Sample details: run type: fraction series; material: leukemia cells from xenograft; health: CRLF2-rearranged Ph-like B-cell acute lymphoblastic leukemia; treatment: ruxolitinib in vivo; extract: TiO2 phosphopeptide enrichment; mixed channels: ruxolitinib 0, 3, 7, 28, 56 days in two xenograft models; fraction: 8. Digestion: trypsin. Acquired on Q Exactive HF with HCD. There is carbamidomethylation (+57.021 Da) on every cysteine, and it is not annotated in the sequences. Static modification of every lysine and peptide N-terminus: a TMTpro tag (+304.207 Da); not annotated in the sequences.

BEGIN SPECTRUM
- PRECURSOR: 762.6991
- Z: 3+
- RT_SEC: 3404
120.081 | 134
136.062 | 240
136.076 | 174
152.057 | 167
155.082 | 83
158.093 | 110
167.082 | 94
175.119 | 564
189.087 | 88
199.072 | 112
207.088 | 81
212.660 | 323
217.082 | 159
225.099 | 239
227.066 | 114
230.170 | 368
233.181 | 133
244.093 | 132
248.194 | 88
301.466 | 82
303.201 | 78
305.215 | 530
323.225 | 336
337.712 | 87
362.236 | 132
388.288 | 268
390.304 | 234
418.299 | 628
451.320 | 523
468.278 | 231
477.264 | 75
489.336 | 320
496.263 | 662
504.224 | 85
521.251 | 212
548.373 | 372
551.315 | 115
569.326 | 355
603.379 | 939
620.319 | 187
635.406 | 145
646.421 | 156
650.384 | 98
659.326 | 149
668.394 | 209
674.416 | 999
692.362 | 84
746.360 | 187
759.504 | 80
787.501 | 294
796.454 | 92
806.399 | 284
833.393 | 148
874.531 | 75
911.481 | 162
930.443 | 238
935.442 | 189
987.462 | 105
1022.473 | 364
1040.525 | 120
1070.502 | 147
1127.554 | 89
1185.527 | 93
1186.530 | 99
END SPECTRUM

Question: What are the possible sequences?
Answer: LANALSEDT[+79.9663]GPSSYPSHR
Chance of being right: 98%

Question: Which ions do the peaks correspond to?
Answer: imm. Y 136.076, int(GP) 155.082, y1-NH3 158.093, y1 175.119, int(SE-CO) 189.087, int(SE-H2O) 199.072, int(SH-H2O) 207.088, int(SE) 217.082, int(SH) 225.099, tag ion 305.215, a1 390.304, b1 418.299, b2 489.336, y4 496.263, b3 603.379, a4 646.421, y5 659.326, b4 674.416, y6 746.360, a5 759.504, b5 787.501, y7 833.393, b6 874.531, y8 930.443, y9 987.462, y10-H3PO4 1070.502, y11-H3PO4 1185.527, y11-H3PO4 isotope 1186.530
Likely also present: YTVQDESHSEWVSCVR (3+, m/z 762.70): y4 521.251, b2 569.326, y5 620.319, b3 668.394, b4 796.454, y6 806.399, b5 911.481, y7 935.442, y8 1022.473, b6 1040.525, b7 1127.554